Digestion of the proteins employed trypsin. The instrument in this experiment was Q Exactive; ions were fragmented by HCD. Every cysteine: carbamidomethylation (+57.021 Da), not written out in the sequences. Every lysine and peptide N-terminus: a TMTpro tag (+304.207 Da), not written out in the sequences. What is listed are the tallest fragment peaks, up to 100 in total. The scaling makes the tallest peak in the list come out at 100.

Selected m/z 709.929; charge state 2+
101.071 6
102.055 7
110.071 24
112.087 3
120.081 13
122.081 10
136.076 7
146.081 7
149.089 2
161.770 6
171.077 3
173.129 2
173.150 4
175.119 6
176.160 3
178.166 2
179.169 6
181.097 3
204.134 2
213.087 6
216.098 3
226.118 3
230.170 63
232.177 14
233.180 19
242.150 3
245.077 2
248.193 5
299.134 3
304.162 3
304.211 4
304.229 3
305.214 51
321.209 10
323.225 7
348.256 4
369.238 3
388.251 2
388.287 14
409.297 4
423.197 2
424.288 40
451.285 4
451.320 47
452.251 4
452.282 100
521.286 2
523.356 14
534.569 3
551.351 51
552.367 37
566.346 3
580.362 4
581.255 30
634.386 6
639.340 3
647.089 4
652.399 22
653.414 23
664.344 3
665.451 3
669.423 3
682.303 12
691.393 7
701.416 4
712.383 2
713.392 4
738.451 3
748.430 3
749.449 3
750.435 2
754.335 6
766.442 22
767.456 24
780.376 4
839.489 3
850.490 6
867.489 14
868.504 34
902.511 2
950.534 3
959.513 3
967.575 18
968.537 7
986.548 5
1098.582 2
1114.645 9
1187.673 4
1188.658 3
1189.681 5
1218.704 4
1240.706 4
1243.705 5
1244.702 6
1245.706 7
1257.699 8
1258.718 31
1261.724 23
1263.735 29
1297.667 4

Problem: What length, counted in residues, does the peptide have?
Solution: 7 residues in total.

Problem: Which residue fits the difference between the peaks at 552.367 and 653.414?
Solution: The spacing comes out at 101.047. That corresponds to threonine (T), residue mass 101.048.

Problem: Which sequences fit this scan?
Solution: FVTNTTK - very high, 99%

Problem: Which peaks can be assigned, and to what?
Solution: 452.28 b1+ | 551.35 b2+ | 305.21 whole tag | 451.32 y1+ | 424.29 a1+ | 552.37 y2+ | 868.50 y5+ | 767.46 y4+ | 653.41 y3+ | 766.44 b4+ | 652.40 b3+ | 967.58 y6+ | 867.49 b5+ | 523.36 a2+ | 120.08 immonium F | 968.54 b6+ | 850.49 y5-H2O+ | 634.39 b3-H2O+ | 701.42 precursor-NH3++ | 839.49 a5+ | 216.10 int TN | 738.45 a4+ | 950.53 b6-H2O+ | 748.43 b4-H2O+ | 749.45 y4-H2O+ | 750.44 y4-NH3+